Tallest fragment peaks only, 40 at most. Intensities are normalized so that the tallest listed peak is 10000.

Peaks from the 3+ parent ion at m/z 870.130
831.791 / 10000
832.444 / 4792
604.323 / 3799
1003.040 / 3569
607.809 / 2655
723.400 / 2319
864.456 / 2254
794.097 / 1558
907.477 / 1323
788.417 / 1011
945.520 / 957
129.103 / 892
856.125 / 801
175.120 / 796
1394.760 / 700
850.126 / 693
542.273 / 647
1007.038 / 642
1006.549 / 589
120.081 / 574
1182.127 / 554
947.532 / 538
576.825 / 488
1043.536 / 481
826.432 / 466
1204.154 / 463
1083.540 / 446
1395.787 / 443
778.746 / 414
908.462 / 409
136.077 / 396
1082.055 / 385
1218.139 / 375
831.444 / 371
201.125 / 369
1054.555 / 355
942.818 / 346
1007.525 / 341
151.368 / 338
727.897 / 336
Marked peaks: y1 +R at 175.120, y6 at 604.323, y11^2 at 607.809, y16^2 at 907.477, y18^2 +VV at 1006.549, y21^3 +PDR at 794.097, y22^3 +I at 831.791, b10^2 at 576.825, b12 +IE at 1394.760, b16^2 at 945.520, b17^2 +D at 1003.040, b21^2 at 1182.127, y10-NH3 at 1083.540, y10-NH3^2 at 542.273, a2 at 201.125, prec-NH3^3 at 864.456, imm. F at 120.081
First choice: DIPDRVVPIFIENPQRDGPFGAR - 0.90
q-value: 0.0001 | From protein: 4-hydroxybenzoyl-CoA reductase subunit alpha (DEACI_1597, A0A8S0WN18) | Measured neutral mass: 2607.368 Da

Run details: Species: Acididesulfobacillus acetoxydans. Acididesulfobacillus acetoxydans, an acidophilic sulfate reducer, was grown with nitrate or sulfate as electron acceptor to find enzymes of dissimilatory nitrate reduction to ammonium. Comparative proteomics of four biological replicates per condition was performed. Conditions of this sample: strain: DSM 29876; material: cells; medium: anoxic basal medium with glycerol and yeast extract; time: mid-exponential phase; treatment: sulfate as electron acceptor (20 mM sulfate). Proteolysis was carried out with trypsin. MS2 spectra: HCD, acquired on Orbitrap Exploris 480.